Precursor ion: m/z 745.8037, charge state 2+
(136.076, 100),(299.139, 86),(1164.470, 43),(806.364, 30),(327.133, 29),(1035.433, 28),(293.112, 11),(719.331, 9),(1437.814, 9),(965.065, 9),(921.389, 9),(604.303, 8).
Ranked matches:
  YYENDSDVNESR, 99%
Modifications: none | Formula: C61H87N17O27 | Calculated monoisotopic mass: 1489.5957 Da | Protein match: Outer membrane porin (Pden_2763, A1B5Q3) | Residues: 80-91 | Protein's organism: Paracoccus denitrificans | Precursor neutral mass: 1489.593 Da | Termini: one end was not made by the enzyme | Order not fixed by the main ion series: V8-R12
What each peak is:
| m/z | ion |
|---|---|
| 136.076 | imm. Y |
| 293.112 | int(YE) |
| 299.139 | a2 |
| 327.133 | b2 |
| 604.303 | y5 |
| 719.331 | y6 |
| 806.364 | y7 |
| 921.389 | y8 |
| 1035.433 | y9 |
| 1164.470 | y10 |

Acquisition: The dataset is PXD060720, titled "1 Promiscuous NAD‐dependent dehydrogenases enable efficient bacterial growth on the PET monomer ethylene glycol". The biological material was derived from Paracoccus denitrificans SD1. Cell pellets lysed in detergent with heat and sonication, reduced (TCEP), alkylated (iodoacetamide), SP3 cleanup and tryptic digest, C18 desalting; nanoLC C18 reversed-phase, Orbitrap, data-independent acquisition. Experimental condition: material: cells. Digestion was done with trypsin. Fragmentation by HCD; spectra measured on Orbitrap Exploris 480.